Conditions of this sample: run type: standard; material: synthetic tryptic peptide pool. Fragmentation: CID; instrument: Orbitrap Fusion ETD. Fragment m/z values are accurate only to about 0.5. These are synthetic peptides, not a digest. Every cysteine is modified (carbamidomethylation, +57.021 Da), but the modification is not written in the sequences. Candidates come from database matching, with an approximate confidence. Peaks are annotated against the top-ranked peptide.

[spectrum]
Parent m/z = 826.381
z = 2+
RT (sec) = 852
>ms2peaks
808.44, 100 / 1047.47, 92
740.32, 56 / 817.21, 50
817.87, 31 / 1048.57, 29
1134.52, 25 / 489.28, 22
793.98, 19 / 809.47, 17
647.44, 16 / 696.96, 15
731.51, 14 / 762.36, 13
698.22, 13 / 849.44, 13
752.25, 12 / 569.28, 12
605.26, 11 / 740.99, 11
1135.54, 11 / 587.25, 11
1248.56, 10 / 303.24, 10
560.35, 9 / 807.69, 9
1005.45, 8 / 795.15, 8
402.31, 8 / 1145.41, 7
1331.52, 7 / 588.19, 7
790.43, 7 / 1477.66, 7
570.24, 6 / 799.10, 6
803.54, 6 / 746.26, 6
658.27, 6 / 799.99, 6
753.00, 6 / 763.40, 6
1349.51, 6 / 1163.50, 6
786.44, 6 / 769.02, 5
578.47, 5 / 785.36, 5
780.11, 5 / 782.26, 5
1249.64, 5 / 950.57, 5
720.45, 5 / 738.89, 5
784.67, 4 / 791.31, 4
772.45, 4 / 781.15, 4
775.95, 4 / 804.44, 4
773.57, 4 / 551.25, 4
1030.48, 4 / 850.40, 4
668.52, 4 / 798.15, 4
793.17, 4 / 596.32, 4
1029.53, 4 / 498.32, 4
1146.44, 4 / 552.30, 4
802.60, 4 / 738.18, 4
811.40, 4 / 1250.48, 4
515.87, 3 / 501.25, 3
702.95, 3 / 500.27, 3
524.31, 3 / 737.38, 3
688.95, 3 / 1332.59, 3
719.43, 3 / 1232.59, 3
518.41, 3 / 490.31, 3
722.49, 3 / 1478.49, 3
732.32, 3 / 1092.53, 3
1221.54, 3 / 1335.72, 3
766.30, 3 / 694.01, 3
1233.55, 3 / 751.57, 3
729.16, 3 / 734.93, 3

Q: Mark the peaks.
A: {"303.24": "y2+ +QR", "402.31": "y3+ +V", "489.28": "y4+ +S", "560.35": "y5+ +A", "647.44": "y6+ +S", "762.36": "y7+ +D", "849.44": "y8+ +S", "1047.47": "y10+ +PT", "524.31": "y10++", "1134.52": "y11+ +S", "1248.56": "y12+ +N", "1335.72": "y13+ +S", "696.96": "y14++ +G", "740.32": "y15++ +S", "605.26": "b7+", "1005.45": "b11+", "1092.53": "b12+ +S", "1163.50": "b13+ +A", "1349.51": "b15+ +SV", "1477.66": "b16+ +Q", "1029.53": "y10-H2O+", "1030.48": "y10-NH3+", "731.51": "y15-H2O++", "500.27": "b6-H2O+", "501.25": "b6-NH3+", "587.25": "b7-H2O+", "785.36": "b9-H2O+", "1145.41": "b13-H2O+", "1232.59": "b14-H2O+", "1331.52": "b15-H2O+", "817.21": "p-H2O++", "763.40": "y7+ isotope", "850.40": "y8+ isotope", "1048.57": "y10+ isotope", "1135.54": "y11+ isotope", "1249.64": "y12+ isotope", "1478.49": "b16+ isotope"}

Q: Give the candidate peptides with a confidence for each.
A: TASGSNSPTSDSASVQR
Match confidence: near certain, 99%

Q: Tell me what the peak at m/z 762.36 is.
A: The annotation at m/z 762.36 is y7+, which stands for the last 7 residues (DSASVQR), charge 1+.

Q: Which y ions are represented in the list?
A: y2, y3, y4, y5, y6, y7, y8, y10, y11, y12, y13, y14 and y15.

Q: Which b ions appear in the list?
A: b7, b11, b12, b13, b15 and b16.